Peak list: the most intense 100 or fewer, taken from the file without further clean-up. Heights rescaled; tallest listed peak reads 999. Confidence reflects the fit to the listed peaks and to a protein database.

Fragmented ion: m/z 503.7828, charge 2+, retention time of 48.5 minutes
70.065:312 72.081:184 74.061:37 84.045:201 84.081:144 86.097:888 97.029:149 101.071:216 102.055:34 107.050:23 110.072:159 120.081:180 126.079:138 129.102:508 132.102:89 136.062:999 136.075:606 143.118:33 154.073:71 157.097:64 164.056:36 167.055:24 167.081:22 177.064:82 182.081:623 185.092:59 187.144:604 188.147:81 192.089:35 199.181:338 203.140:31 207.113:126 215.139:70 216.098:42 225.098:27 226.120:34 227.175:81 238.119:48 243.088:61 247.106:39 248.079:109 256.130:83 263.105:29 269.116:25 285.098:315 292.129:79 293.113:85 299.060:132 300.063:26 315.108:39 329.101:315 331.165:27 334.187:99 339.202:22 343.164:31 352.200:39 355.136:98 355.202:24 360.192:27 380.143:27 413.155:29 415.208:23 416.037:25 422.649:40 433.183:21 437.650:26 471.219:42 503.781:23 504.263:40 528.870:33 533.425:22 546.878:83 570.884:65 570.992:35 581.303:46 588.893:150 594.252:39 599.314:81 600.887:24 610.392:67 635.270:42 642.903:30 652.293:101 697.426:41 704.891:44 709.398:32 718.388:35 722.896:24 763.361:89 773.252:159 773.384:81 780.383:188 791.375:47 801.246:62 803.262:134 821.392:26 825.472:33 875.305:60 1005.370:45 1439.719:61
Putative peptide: LLKPSASQY (98%)
Mods: none; Molecular formula: C46H75N11O14; Precursor mass error: +1.5 ppm; Share of listed intensity explained: 38%; Cleavages seen: 5 of 8; From protein: Centrosome-associated protein 350 (CEP350, Q5VT06); Protein positions: 810-818; Protein's organism: Homo sapiens; Observed mass: 1005.551 Da; Order taken from the database: P4-A6
Peak labels:
86.10 → L/I immonium
182.08 → y1
136.08 → Y immonium
199.18 → a2
70.07 → P immonium
101.07 → Q immonium
84.05 → Q-NH3 immonium
780.38 → y7
84.08 → K-NH3 immonium
652.29 → y6
763.36 → y7-NH3
293.11 → y2-NH3
256.13 → PSA internal
227.18 → b2
292.13 → y2-H2O
610.39 → b6
238.12 → PSA-H2O internal
635.27 → y6-NH3
471.22 → PSASQ internal
697.43 → b7
343.16 → PSAS internal
380.14 → y3-NH3
503.78 → parent 2+

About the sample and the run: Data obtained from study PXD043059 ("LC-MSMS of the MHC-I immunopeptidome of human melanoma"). The sample was obtained from Homo sapiens. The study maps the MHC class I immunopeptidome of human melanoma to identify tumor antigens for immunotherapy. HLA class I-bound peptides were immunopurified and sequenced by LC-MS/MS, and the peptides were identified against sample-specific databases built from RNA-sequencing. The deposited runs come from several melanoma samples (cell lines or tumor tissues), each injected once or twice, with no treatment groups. Sample conditions: extract: MHC class I immunoprecipitated peptides. Proteolytic digestion was not part of the sample preparation. Which instrument? orbitrap.